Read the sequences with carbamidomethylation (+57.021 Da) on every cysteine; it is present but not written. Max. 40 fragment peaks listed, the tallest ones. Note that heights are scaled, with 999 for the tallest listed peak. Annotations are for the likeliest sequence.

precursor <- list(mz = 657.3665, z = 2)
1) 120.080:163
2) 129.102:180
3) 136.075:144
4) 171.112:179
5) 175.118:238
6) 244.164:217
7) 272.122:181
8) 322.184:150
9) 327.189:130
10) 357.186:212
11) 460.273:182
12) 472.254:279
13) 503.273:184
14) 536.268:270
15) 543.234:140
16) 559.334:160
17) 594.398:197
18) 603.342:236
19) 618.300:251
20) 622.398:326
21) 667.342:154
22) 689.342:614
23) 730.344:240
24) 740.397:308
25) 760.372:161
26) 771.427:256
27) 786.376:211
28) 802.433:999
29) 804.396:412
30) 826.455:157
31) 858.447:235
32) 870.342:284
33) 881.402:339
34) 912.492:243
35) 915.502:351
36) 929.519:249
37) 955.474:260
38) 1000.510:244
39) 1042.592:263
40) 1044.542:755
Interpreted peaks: 460.273: y4, 929.519: y8, 272.122: b3, 129.102: y1-H2O, 912.492: y8-NH3
Match: EAAIQEVIIEAK
Match probability: 0.90
Share of listed intensity explained: 10%
Backbone bonds with an ion: 3 of 11
Observed mass: 1312.718 Da
Residues whose order the peaks leave open: E1-A3, Q5-I8, I9-K12

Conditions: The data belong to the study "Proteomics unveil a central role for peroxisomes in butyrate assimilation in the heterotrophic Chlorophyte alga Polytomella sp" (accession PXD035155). organism=Polytomella sp. SAG 198.80. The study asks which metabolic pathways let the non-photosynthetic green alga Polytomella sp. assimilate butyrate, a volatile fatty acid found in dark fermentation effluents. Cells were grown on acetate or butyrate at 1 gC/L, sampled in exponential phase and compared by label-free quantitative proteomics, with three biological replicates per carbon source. enzyme=trypsin. Acquisition instrument: Q Exactive HF.